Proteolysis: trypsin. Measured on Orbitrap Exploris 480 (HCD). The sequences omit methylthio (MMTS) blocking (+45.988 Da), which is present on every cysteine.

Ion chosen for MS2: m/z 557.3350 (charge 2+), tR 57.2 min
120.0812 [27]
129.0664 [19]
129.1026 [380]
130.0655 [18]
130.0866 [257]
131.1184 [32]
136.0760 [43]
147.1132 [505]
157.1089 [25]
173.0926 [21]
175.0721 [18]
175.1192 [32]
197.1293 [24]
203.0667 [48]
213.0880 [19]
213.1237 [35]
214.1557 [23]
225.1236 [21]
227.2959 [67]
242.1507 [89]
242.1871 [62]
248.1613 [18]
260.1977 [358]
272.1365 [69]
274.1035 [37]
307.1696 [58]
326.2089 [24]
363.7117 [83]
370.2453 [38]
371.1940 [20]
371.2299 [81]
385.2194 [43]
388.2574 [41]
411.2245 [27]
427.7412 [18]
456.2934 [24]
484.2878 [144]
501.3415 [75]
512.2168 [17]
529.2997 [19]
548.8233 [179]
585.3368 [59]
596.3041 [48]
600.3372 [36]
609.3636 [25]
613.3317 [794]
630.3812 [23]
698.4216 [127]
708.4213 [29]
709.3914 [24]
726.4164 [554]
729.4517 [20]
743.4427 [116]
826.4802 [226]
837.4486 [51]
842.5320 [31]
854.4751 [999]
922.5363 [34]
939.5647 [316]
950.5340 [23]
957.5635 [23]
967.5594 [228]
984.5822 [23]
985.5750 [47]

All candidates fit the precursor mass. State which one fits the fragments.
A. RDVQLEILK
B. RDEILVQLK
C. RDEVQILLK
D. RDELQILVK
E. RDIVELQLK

Answer: E
Compare the matched b and y ions: 10 for A, 12 for B, 10 for C, 6 for D and 18 for E.

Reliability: high
Fragment matches: b7 (854.48), b5 (613.33), b6 (726.42), y1 (147.11), y1-18 (129.10), y2 (260.20), a8 (939.56), y1-17 (130.09), b8 (967.56), a7 (826.48), p-17(2+) (548.82), b4 (484.29), a6 (698.42), int(LQ) (242.15), b6(2+) (363.71), y3-17 (371.23), y4 (501.34), b2 (272.14), y2-18 (242.19), a5 (585.34), b5(2+) (307.17), b7-17 (837.45), b5-17 (596.30), b3 (385.22), y3 (388.26), y3-18 (370.25), y7 (842.53), b6-17 (709.39), a4 (456.29), y8 (957.56), int(LQ-28) (214.16), y5 (630.38), b8-17 (950.53), int(ELQ) (371.19), y6 (729.45), b7(2+) (427.74)